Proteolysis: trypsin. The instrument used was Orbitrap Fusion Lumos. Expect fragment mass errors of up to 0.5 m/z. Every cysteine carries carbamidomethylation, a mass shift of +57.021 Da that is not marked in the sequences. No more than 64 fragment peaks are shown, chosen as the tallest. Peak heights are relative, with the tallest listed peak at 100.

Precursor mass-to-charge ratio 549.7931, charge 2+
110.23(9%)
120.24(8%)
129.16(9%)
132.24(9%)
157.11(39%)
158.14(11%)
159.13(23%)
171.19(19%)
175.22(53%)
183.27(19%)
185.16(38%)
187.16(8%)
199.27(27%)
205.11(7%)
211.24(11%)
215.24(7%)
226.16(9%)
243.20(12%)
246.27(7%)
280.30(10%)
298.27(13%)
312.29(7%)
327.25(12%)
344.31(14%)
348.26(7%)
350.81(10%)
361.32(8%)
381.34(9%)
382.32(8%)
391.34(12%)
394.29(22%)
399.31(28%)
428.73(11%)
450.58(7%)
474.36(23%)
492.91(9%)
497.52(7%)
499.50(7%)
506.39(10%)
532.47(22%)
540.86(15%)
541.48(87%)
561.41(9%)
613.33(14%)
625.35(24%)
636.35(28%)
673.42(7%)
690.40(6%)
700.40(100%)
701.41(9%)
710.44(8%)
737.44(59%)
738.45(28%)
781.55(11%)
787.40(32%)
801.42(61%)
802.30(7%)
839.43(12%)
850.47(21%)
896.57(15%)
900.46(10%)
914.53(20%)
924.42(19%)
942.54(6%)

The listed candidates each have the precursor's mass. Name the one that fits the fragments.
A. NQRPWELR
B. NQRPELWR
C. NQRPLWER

Answer: B

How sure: very high
Marked peaks: y1 (175.22), y2 (361.32), y3 (474.36), y5 (700.40), y5^2 (350.81), y7^2 (492.91), b2 (243.20), b3 (399.31), b5 (625.35), b7 (924.42), y1-H2O (157.11), b2-NH3 (226.16), b3-H2O (381.34), a2 (215.24), a6 (710.44), a7 (896.57), p-H2O^2 (540.86), immonium W (159.13), y5 isotope (701.41)